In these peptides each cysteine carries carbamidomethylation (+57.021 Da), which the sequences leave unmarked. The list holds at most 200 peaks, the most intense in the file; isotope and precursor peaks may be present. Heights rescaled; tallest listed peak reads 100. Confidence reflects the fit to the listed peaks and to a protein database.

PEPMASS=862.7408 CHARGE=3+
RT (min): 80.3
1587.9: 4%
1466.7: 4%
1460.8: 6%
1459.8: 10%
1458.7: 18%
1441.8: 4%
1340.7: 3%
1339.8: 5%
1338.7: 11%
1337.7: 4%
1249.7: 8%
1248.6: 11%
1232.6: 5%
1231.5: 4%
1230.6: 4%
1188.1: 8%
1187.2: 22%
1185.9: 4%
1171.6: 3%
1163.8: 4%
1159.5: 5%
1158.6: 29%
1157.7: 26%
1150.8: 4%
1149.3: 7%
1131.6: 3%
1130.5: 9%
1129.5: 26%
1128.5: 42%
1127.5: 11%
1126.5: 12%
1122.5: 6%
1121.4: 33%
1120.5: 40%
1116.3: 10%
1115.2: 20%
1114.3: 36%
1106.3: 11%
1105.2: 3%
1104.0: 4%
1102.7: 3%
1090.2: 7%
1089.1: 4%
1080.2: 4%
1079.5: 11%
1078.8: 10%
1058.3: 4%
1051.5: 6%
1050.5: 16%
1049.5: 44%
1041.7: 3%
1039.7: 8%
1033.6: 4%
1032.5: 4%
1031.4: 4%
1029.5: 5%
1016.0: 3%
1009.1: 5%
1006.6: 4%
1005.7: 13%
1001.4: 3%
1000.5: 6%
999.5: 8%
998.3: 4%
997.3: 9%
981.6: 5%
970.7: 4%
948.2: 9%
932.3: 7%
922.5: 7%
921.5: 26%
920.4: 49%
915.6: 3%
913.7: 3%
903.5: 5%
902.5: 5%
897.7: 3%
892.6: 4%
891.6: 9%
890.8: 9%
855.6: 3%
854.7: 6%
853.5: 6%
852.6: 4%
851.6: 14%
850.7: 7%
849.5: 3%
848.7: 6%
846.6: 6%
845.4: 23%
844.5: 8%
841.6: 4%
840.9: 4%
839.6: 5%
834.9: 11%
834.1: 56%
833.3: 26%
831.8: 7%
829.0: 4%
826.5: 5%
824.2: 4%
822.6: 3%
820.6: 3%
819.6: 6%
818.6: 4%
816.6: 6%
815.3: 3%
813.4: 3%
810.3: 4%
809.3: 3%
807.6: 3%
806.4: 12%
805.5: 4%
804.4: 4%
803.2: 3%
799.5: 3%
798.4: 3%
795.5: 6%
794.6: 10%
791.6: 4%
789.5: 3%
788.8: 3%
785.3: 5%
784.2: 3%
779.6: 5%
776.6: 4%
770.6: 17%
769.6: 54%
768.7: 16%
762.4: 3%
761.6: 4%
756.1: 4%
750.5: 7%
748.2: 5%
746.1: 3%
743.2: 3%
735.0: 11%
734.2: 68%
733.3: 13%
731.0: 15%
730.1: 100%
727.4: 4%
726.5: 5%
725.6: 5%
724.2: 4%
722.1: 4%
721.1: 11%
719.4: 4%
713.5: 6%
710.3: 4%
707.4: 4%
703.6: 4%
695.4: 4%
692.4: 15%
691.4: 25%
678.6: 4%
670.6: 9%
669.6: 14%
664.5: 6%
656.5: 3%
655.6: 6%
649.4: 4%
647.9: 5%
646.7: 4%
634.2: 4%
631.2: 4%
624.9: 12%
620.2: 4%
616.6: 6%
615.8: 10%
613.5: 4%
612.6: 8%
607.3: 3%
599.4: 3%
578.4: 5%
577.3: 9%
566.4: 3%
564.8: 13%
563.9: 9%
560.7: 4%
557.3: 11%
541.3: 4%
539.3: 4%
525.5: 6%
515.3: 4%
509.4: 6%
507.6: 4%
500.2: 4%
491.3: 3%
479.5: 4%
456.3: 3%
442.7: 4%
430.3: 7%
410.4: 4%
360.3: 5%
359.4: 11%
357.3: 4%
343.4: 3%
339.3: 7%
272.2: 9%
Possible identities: {"GRPVVGCCIEPIQAEGGDNFASPR": "99%"}
Calculated monoisotopic mass: 2585.2115 Da; Precursor mass error: -4.2 ppm; Intensity explained: 48%; Bonds covered: 16 of 23; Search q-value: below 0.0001
Marked peaks:
272.2: y2
410.4: b4
430.3: y4
509.4: b5
564.8: b10 2+
566.4: b6
577.3: y5
578.4: y5 M+1
615.8: y12-H2O 2+
624.9: y12 2+
691.4: y6
730.1: y14 2+
734.2: b13 2+
769.6: b14 2+
794.6: y15 2+
806.4: y7
807.6: y7 M+1
834.1: b15 2+
845.4: y8-H2O
846.6: y8-H2O M+1
920.4: y9
921.5: y9 M+1
999.5: b9
1005.7: b19 2+
1039.7: y19 2+
1049.5: y10
1050.5: y10 M+1
1079.5: b20 2+
1114.3: b21 2+
1120.5: y11
1121.4: y11 M+1
1128.5: b10
1129.5: b10 M+1
1187.2: y22 2+
1248.6: y12
1249.7: y12 M+1
1338.7: b12
1339.8: b12 M+1
1458.7: y14
1459.8: y14 M+1
1466.7: b13

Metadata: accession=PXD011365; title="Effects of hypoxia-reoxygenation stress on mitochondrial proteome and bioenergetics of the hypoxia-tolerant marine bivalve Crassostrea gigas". Source organism: Magallana gigas. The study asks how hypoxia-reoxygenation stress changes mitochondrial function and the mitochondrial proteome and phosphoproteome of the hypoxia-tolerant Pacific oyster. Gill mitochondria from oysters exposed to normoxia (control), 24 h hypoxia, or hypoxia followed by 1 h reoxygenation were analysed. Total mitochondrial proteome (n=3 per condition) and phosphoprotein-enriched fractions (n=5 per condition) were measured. Experimental condition: material: gill mitochondria; extract: phosphoprotein-enriched mitochondrial proteins. The protein sample was treated with trypsin for digestion. Precursor fragmentation: CID. Fragment tolerance: 0.5 m/z.